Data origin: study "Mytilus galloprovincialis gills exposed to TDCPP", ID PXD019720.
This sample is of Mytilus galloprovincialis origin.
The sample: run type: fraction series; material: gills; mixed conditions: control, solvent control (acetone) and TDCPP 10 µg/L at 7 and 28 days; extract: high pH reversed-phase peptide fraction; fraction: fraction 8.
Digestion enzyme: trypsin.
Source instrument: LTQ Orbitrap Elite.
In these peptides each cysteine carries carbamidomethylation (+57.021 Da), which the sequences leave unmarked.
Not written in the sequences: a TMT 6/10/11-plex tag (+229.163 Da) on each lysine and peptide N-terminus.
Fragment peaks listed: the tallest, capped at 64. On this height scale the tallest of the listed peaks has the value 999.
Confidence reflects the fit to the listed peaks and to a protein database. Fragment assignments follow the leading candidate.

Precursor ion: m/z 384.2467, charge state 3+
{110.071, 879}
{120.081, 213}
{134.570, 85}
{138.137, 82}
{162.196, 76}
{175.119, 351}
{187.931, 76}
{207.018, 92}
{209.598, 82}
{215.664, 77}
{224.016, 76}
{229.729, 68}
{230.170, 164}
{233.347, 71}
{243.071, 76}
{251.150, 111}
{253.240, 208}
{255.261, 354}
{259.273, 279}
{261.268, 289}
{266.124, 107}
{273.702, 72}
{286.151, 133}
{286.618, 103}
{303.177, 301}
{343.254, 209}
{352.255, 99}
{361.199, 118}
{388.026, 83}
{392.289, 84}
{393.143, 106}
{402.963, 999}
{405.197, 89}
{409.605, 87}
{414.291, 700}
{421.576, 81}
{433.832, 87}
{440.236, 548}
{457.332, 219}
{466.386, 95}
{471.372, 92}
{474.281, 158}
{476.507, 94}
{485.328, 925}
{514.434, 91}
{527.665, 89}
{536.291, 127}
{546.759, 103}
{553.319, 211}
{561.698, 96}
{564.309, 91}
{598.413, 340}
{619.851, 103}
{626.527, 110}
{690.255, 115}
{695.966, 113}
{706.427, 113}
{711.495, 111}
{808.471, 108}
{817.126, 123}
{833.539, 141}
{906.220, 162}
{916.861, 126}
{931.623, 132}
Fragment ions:
175.12,y1 +R
303.18,y2 +Q
440.24,y3 +H
553.32,y4 +L
808.47,y7 +AAL
343.25,b1 +L
414.29,b2 +A
485.33,b3 +A
598.41,b4 +L
711.50,b5 +L
286.15,y2-NH3
536.29,y4-NH3
457.33,a3
251.15,LH internal
266.12,HQ internal
110.07,imm. H
230.17,intact tag
ID: LAALLHQR, probability 0.99
Formula: C49[13C]4H92N15[15N]O12
Monoisotopic mass: 1149.7185 Da
Mass error: -0.2 ppm
Explained intensity: 47%
Backbone bonds with an ion: 7 of 7
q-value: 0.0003
Protein match: Cilia- and flagella-associated protein 46 (MGAL_10B045638, A0A8B6CHP5)
Position in protein: 2295-2302
Species: Mytilus galloprovincialis
Stretches of unproven order: none